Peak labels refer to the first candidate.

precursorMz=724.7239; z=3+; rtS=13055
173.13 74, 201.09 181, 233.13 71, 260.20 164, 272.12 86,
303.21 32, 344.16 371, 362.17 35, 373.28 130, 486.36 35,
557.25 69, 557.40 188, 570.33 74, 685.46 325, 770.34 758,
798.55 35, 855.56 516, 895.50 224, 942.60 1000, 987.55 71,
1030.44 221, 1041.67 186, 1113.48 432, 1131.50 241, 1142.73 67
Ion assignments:
- 260.20: y2 +LK
- 373.28: y3 +I
- 486.36: y4 +L
- 557.40: y5 +A
- 685.46: y6 +Q
- 798.55: y7 +I
- 855.56: y8 +G
- 942.60: y9 +S
- 1041.67: y10 +V
- 1142.73: y11 +T
- 770.34: b6
- 1030.44: b8 +PY
- 1131.50: b9 +T
- 1113.48: b9-H2O
- 557.25: b9-H2O^2+
- 344.16: internal PYT-H2O
- 362.17: internal PYT
Ranking: {"KYDFSEPYTVSGIQALILK": "99%"}
Modified residues: none
Formula: C102H158N22O30
Precursor mass error: -0.7 ppm
Explained intensity: 85%
Protein: Periplasmic cystine-binding protein (fliY, Q88RA6)
Residues: 114-132
Residues whose order the peaks leave open: K1-E6, P7-Y8, L18-K19

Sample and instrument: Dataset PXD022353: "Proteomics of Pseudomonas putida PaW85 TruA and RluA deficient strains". Organism: Pseudomonas putida KT2440. Digested with trypsin. Recorded on LTQ Orbitrap XL.